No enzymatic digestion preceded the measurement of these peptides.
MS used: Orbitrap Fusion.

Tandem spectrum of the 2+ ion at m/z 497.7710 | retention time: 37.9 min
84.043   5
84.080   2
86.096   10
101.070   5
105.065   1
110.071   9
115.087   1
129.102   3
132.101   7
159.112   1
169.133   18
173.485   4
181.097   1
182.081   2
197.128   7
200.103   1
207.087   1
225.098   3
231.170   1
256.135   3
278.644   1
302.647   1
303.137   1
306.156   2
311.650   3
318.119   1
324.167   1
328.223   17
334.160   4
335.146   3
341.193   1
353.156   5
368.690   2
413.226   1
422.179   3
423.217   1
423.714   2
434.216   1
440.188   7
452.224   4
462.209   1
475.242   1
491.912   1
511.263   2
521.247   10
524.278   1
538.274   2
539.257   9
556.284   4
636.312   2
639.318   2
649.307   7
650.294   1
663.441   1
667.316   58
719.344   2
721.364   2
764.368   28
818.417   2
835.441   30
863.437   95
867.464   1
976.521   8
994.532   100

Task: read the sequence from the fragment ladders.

Neutral mass 993.527 Da (precursor m/z 497.7710, 2+).

y-ion series, C-terminus onward, starting at 19.018 (water plus a proton):
y1 132.101: +113.083 = L/I
y2 231.170: +99.069 = V
y3 328.223: +97.053 = P
Delta (MH+ - last y): 666.31 = residues not identified by this step

b ladder from the N-terminus, baseline proton = 1.007:
b ion 353.156: +352.149 = residues not identified by this step
b ion 440.188: +87.032 = S
b ion 539.257: +99.069 = V
b ion 667.316: +128.059 = Q
b ion 764.368: +97.052 = P
b ion 863.437: +99.069 = V
Subtract the last b ion from the whole peptide (MH+, less water): 113.09 = L/I

What the steps support is {352.149}SVQPVL; they leave the rest open. Leu and Ile weigh the same, so both are written L.

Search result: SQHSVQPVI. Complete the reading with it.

352.149 = SQH (calculated 352.150)
Calculated mass 993.524 Da; observed 993.527 Da.

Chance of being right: 0.98
Peak labels: imm Q-NH3 84.043, imm L/I 86.096, imm Q 101.070, imm H 110.071, y(1) 132.101, PV-CO internal 169.133, PV internal 197.128, HS-H2O internal 207.087, HS internal 225.098, y(2) 231.170, HSV-H2O internal 306.156, HSV internal 324.167, y(3) 328.223, b(6)++ 334.160, b(3)-H2O 335.146, b(3) 353.156, b(4)-H2O 422.179, b(8)-H2O++ 423.217, b(4) 440.188, QHSV internal 452.224, a(5) 511.263, b(5)-H2O 521.247, b(5) 539.257, a(6) 639.318, b(6)-H2O 649.307, b(6)-NH3 650.294, b(6) 667.316, b(7) 764.368, a(8) 835.441, b(8) 863.437, precursor 994.532